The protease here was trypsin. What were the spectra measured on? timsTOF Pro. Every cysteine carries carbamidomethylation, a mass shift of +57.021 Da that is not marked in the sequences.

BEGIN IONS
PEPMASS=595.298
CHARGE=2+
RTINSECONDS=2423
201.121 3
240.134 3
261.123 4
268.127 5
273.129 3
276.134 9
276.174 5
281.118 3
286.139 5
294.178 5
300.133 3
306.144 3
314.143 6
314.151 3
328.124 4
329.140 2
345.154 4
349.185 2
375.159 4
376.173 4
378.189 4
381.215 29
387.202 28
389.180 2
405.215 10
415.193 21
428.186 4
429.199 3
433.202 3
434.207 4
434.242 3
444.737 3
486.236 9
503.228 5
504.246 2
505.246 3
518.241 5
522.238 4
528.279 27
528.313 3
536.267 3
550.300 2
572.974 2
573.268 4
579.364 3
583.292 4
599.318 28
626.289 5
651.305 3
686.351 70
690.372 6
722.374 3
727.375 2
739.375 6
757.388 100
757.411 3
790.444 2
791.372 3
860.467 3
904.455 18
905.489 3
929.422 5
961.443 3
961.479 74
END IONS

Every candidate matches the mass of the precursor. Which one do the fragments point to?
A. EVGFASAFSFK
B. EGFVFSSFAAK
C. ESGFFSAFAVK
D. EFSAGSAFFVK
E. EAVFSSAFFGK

Candidate A.

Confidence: 99%
Peak annotations:
| m/z | ion |
|---|---|
| 201.121 | a2 |
| 268.127 | b3-H2O |
| 276.134 | int GFA |
| 286.139 | b3 |
| 294.178 | y2 |
| 306.144 | int FAS |
| 381.215 | y3 |
| 405.215 | a4 |
| 415.193 | b4-H2O |
| 433.202 | b4 |
| 486.236 | b5-H2O |
| 504.246 | b5 |
| 528.279 | y4 |
| 573.268 | b6-H2O |
| 599.318 | y5 |
| 686.351 | y6 |
| 739.375 | y7-H2O |
| 757.388 | y7 |
| 791.372 | b8-H2O |
| 904.455 | y8 |
| 961.479 | y9 |